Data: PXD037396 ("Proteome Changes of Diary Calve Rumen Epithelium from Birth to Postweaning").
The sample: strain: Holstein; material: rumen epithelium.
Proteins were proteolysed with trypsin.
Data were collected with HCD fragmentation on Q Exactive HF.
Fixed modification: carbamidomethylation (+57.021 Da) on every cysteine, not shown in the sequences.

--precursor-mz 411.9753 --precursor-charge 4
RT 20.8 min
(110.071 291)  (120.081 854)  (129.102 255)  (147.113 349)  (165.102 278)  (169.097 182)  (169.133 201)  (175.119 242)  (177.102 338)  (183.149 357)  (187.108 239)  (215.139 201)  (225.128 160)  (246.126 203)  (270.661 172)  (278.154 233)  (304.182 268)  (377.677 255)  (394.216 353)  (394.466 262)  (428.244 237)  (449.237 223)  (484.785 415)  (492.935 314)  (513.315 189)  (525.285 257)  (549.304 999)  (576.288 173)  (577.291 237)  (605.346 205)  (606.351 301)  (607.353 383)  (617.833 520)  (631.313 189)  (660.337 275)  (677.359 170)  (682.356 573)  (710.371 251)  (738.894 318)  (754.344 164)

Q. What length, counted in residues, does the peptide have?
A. Peptide length = 14 residues.

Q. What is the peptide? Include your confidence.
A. APLEHELGREPQLR (near certain, 99%)

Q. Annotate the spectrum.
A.
immonium H	110.071
b2	169.097
y1	175.119
y13++++	394.216
y13++++ M+1	394.466
y7++	428.244
y8++	484.785
y12+++	492.935
y4	513.315
y13+++	525.285
y9++	549.304
y10++	617.833
y11++	682.356
y12++	738.894